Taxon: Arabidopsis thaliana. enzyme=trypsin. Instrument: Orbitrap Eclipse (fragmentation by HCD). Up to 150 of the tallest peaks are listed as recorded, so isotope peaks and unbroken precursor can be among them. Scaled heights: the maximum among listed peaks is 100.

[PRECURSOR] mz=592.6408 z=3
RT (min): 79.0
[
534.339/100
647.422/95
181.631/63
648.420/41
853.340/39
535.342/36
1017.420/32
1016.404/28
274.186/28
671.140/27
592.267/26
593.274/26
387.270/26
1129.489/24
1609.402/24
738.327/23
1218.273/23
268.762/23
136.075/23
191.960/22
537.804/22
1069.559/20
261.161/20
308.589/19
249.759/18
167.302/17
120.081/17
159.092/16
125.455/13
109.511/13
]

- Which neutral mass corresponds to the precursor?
  1774.901 Da [(m/z − 1.00728) × 3].

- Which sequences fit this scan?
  {"WGEHEVDYLLFIVR": 0.99}

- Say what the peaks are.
  Imm-F = 120.081 | Imm-Y = 136.075 | Imm-W = 159.092 | internal LF = 261.161 | y2 = 274.186 | y3 = 387.270 | y4 = 534.339 | y4 isotope = 535.342 | y5 = 647.422 | y5 isotope = 648.420 | b6 = 738.327 | b7 = 853.340 | b8 = 1016.404 | b9 = 1129.489

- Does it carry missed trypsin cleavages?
  No.

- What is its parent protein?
  Isopentenyl-diphosphate Delta-isomerase I, chloroplastic (IPP1, Q38929), residues 204 to 217; number of other genes with the same peptide: 4.

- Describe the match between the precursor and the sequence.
  The error is -2.1 ppm relative to the theoretical m/z of 592.6420.